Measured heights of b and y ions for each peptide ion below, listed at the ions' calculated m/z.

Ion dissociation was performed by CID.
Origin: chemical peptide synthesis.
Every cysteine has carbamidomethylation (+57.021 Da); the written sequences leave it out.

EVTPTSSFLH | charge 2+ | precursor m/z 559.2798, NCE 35
156.077=1 = y1
229.118=4 = b2
269.161=2 = y2
330.166=8 = b3
346.174=1 = y6²⁺
394.701=100 = y7²⁺
416.229=9 = y3
427.219=1 = b4
445.224=34 = y8²⁺
494.759=1 = y9²⁺
503.261=10 = y4
528.266=1 = b5
590.293=13 = y5
615.298=1 = b6
691.341=3 = y6
702.330=1 = b7
788.394=50 = y7
849.399=1 = b8
889.441=15 = y8
962.483=1 = b9

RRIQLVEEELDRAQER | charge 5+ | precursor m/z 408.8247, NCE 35
142.769=1 = b3³⁺
157.108=1 = b2²⁺
175.119=2 = y1
185.456=1 = b4³⁺
220.458=1 = y5³⁺
223.150=1 = b5³⁺
252.132=1 = y4²⁺
256.173=3 = b6³⁺
277.680=2 = b4²⁺
296.495=19 = y7³⁺
299.187=2 = b7³⁺
304.162=1 = y2
313.210=1 = b2
330.183=3 = y5²⁺
334.222=14 = b5²⁺
339.509=3 = y8³⁺
342.201=3 = b8³⁺
382.523=2 = y9³⁺
383.756=34 = b6²⁺
385.216=25 = b9³⁺
387.696=34 = y6²⁺
422.910=2 = b10³⁺
425.537=1 = y10³⁺
426.294=1 = b3
432.220=1 = y3
444.238=100 = y7²⁺
448.277=47 = b7²⁺
458.560=3 = y11³⁺
461.253=1 = b11³⁺
496.255=1 = y12³⁺
503.257=1 = y4
508.760=22 = y8²⁺
512.799=58 = b8²⁺
513.286=58 = b12³⁺
538.941=1 = y13³⁺
554.352=1 = b4
573.281=5 = y9²⁺
576.636=1 = y14³⁺
628.669=1 = y15³⁺
637.802=1 = y10²⁺
687.336=1 = y11²⁺
868.974=1 = b14²⁺

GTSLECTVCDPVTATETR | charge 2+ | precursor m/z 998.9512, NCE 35
359.193=1 = b4
405.209=4 = y3
488.235=4 = b5
495.249=1 = y9²⁺
506.257=21 = y4
575.264=2 = y10²⁺
577.294=15 = y5
624.798=6 = y11²⁺
648.266=3 = b6
675.322=1 = y12²⁺
678.342=45 = y6
749.313=3 = b7
755.337=3 = y13²⁺
777.410=2 = y7
848.382=13 = b8
874.463=62 = y8
876.401=6 = y15²⁺
919.917=5 = y16²⁺
970.440=2 = y17²⁺
989.490=36 = y9
1008.412=1 = b9
1123.439=29 = b10
1149.521=100 = y10
1220.492=1 = b11
1248.589=31 = y11
1319.561=18 = b12
1349.637=20 = y12
1420.608=8 = b13
1491.645=14 = b14
1509.667=26 = y13
1592.693=5 = b15
1638.710=7 = y14
1721.736=3 = b16
1751.794=2 = y15
1822.783=5 = b17
1838.826=1 = y16

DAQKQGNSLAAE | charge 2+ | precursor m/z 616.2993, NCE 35
187.071=1 = b2
219.098=23 = y2
290.135=15 = y3
314.656=1 = b6²⁺
315.130=11 = b3
403.219=10 = y4
415.194=1 = b8²⁺
443.225=12 = b4
459.238=1 = y9²⁺
471.736=6 = b9²⁺
490.251=21 = y5
507.254=43 = b10²⁺
523.267=24 = y10²⁺
542.773=100 = b11²⁺
558.786=10 = y11²⁺
571.283=19 = b5
604.294=6 = y6
628.305=9 = b6
661.315=15 = y7
742.348=20 = b7
789.374=25 = y8
829.380=14 = b8
917.469=28 = y9
942.464=43 = b9
1013.501=66 = b10
1045.527=2 = y10
1084.538=13 = b11